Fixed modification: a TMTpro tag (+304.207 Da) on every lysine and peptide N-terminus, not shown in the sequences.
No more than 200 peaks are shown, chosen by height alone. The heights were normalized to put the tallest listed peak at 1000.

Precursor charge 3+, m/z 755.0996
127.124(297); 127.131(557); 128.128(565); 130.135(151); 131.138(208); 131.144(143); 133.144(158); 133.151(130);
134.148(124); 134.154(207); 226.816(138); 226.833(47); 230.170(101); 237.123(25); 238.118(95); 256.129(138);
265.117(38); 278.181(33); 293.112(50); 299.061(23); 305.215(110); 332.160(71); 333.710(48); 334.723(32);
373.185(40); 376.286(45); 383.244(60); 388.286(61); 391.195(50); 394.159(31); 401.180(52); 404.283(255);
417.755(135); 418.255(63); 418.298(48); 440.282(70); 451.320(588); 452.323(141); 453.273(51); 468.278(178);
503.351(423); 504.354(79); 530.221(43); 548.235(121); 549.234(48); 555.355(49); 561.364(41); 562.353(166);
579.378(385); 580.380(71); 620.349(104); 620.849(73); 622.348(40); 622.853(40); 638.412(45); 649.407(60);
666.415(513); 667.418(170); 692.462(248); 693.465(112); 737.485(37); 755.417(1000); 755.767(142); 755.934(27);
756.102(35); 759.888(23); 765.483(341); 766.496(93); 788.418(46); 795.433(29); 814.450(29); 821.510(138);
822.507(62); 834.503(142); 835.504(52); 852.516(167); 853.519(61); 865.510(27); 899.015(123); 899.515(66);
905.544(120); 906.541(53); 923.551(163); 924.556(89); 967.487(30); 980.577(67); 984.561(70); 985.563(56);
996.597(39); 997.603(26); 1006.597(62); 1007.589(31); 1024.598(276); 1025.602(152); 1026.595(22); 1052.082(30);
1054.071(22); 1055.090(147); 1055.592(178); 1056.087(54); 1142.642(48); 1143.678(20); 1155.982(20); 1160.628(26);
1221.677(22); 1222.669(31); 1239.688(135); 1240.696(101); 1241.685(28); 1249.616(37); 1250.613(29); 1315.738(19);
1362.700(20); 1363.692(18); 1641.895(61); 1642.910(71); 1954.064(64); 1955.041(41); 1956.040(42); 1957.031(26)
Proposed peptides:
  VVYVSATPGTYELQK - 99%
Monoisotopic mass: 2262.2757 Da; Precursor mass error: +0.6 ppm; Explained intensity: 67%; Bonds covered: 13 of 14; From protein: UvrABC system protein B (uvrB, Q6MKS1); Measured neutral mass: 2262.277 Da; Order not fixed by the main ion series: G9-T10
Peak annotations: 127.124 -> tag reporter; 127.131 -> tag reporter; 128.128 -> tag reporter; 130.135 -> tag reporter; 131.138 -> tag reporter; 131.144 -> tag reporter; 133.144 -> tag reporter; 133.151 -> tag reporter; 134.148 -> tag reporter; 134.154 -> tag reporter; 237.123 -> TY-CO internal; 238.118 -> TPG-H2O internal; 256.129 -> TPG internal; 265.117 -> TY internal; 293.112 -> YE internal; 305.215 -> whole tag; 376.286 -> a1; 394.159 -> TYE internal; 404.283 -> b1; 451.320 -> y1; 452.323 -> y1 M+1; 503.351 -> b2; 504.354 -> b2 M+1; 548.235 -> PGTYE internal; 549.234 -> PGTYE internal M+1; 561.364 -> y2-H2O; 562.353 -> y2-NH3; 579.378 -> y2; 580.380 -> y2 M+1; 620.349 -> y8++; 620.849 -> y8++ M+1; 666.415 -> b3; 667.418 -> b3 M+1; 692.462 -> y3; 693.465 -> y3 M+1; 737.485 -> a4; 765.483 -> b4; 821.510 -> y4; 822.507 -> y4 M+1; 834.503 -> b5-H2O; 835.504 -> b5-H2O M+1; 852.516 -> b5; 853.519 -> b5 M+1; 905.544 -> b6-H2O; 906.541 -> b6-H2O M+1; 923.551 -> b6; 924.556 -> b6 M+1; 984.561 -> y5; 985.563 -> y5 M+1; 1006.597 -> b7-H2O; 1024.598 -> b7; 1025.602 -> b7 M+1; 1142.642 -> y7; 1221.677 -> y8-H2O; 1222.669 -> y8-NH3; 1239.688 -> y8; 1240.696 -> y8 M+1

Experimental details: Sample source (organism): Bdellovibrio bacteriovorus HD100. Conditions of this sample: strain: HD100 and K-12 MG1655; material: cell pellet; genotype: wild type; medium: Ca/HEPES buffer. enzyme=trypsin. Instrument of acquisition: Orbitrap Fusion Lumos.